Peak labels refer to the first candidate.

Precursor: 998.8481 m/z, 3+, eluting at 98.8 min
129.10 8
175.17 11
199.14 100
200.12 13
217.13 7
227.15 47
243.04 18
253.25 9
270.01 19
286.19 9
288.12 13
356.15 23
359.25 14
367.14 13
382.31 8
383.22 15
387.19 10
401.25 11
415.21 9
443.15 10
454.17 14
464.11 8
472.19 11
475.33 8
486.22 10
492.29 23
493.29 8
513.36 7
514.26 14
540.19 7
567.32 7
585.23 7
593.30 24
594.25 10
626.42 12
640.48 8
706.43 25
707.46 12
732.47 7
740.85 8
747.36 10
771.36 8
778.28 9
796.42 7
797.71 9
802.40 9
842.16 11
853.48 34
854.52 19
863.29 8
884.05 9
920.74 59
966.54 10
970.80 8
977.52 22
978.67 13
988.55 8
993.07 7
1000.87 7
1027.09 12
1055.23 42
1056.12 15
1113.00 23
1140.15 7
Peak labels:
175.17 → y1 +R
492.29 → y4 +PGY
593.30 → y5 +T
706.43 → y6 +I
853.48 → y7 +F
966.54 → y8 +I
920.74 → y16^2+
1055.23 → y19^2+ +GVI
1113.00 → y20^2+ +D
227.15 → b2 +LI
356.15 → b3 +E
443.15 → b4 +S
514.26 → b5 +A
585.23 → b6 +A
771.36 → b8 +GE
778.28 → b15^2+
567.32 → b6-H2O
199.14 → a2
415.21 → a4
993.07 → prec-H2O^3+
493.29 → y4 isotope
594.25 → y5 isotope
707.46 → y6 isotope
854.52 → y7 isotope
Candidates, best first:
- LIESAAGEDGVIRPFEGDTAIFITPGYR: 99%
Molecular formula: C135H208N34O43
Monoisotopic mass: 2993.5135 Da
Cleavages seen: 15 of 27
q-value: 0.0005
Observed mass: 2993.522 Da
Order taken from the database: G7-E8, G10-I12, R13-F15, E16-A20, P25-Y27

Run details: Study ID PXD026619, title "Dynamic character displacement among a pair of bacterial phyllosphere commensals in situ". The study covers Rhizobium sp. Leaf68 and Sphingomonas sp. Leaf257. Protease: trypsin. Mass spectrometer: Orbitrap Fusion. Fragmentation method: HCD. Fragment masses are of low resolution, good to about 0.5 m/z.